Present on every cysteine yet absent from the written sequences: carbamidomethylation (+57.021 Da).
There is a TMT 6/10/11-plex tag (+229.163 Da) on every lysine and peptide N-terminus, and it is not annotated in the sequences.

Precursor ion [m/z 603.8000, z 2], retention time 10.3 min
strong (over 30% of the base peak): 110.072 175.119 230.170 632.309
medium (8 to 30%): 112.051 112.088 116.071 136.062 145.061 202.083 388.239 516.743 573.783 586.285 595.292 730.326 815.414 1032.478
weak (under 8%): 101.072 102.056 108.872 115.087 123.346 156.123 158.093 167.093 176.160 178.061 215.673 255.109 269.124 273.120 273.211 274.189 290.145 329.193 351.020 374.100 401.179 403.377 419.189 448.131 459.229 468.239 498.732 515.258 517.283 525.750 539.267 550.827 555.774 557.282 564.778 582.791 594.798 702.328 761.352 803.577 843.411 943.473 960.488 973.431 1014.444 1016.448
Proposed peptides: {"ASEDERDR": 0.98}
Mods: only the fixed ones; Mass error: +1.3 ppm; Explained intensity: 47%; Bond coverage: 6 of 7; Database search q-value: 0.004; From protein: Tropomyosin 1, alpha (Tpm1, F8WID5); Protein positions: 52-59; Protein's organism: Mus musculus; Measured neutral mass: 1205.585 Da
Peak assignments: 102.056 imm(E); 112.088 imm(R-NH3); 158.093 y1-NH3; 175.119 y1; 230.170 tag ion; 273.120 y2-NH3; 273.211 a1; 290.145 y2; 388.239 b2; 401.179 y6-H2O++; 459.229 b6++; 516.743 b7++; 517.283 b3; 557.282 y4-H2O; 594.798 p-H2O++; 595.292 p-NH3++; 632.309 b4; 761.352 b5; 1032.478 b7

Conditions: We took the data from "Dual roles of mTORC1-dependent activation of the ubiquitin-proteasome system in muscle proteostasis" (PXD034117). This one is from Mus musculus. Sample conditions: material: skeletal muscle. The protease used was trypsin. Acquisition instrument: Q Exactive HF.